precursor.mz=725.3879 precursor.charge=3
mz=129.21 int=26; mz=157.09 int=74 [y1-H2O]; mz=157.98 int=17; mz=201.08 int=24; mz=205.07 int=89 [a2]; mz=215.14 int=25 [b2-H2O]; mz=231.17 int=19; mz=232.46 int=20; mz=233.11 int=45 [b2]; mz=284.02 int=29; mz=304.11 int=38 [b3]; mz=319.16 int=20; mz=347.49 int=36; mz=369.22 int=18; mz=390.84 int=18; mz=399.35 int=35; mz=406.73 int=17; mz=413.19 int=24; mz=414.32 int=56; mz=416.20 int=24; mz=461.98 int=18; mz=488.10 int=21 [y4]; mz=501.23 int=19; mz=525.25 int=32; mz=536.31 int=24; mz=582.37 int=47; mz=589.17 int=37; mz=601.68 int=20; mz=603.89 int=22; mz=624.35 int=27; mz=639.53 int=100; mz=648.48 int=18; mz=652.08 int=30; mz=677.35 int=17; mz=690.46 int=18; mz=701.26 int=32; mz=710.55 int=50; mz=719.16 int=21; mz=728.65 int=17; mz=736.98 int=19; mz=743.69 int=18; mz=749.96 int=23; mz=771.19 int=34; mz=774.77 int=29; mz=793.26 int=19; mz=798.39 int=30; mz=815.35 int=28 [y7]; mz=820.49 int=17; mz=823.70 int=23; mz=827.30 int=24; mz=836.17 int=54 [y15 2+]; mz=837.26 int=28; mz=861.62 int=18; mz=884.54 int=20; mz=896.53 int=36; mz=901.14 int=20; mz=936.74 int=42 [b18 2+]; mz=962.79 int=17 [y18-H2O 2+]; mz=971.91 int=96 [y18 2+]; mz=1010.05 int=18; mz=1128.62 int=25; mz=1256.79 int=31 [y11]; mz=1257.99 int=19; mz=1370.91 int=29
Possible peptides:
* TMAAESLTLEQAIDLVNAKR	90%
Formula: C92H160N26O32S; Monoisotopic mass: 2173.1413 Da; Precursor mass error: +0.3 ppm; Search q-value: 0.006

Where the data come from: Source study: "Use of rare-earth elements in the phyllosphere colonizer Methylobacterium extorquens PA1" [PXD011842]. The sample is from Methylorubrum extorquens PA1. Recorded for this sample: strain: PA1; material: bacterial cells. Protein cleavage by trypsin. Peptides were fragmented with HCD and the spectra were recorded on Orbitrap Fusion. MS2 resolution: low (0.5 m/z tolerance).